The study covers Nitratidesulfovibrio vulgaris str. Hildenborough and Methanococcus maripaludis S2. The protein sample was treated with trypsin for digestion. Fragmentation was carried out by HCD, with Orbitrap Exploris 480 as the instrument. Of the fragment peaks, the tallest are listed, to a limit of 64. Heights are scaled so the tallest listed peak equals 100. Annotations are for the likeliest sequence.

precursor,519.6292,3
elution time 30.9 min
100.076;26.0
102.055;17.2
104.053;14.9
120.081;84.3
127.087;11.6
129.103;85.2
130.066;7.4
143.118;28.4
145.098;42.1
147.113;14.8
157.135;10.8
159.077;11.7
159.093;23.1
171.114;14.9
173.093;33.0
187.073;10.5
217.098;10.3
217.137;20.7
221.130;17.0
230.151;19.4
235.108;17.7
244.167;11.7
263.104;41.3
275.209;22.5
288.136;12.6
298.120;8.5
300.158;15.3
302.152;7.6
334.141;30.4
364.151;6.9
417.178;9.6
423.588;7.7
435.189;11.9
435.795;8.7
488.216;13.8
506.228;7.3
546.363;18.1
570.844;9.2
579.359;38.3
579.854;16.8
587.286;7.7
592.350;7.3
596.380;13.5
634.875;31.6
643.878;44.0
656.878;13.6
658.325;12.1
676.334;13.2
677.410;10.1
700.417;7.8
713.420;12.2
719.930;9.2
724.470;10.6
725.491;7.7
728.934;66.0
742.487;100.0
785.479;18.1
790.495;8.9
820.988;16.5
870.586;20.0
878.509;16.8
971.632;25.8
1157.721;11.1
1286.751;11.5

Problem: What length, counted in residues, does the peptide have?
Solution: A total of 13 residues.

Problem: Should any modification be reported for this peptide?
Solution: The answer is no.

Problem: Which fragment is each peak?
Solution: immonium E = 102.055, immonium M = 104.053, immonium F = 120.081, y(1)-H2O = 129.103, y(1) = 147.113, a(2) = 217.137, y(2) = 244.167, y(10)^2 = 592.350, y(11)^2 = 656.878, y(6) = 677.410, y(12)^2 = 713.420, y(7) = 790.495

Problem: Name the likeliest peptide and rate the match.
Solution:
  MLEFFVLKAPHPK	almost certain, 99%
Probable co-eluting peptide: ATFDALGIEWTKPVGTIKK/4 at m/z 519.55, with b(2) = 173.093, y(2) = 275.209, b(4) = 435.189, b(5) = 506.228, y(5) = 546.363, b(7) = 676.334, y(7) = 742.487, y(8) = 870.586, y(9) = 971.632, y(11) = 1286.751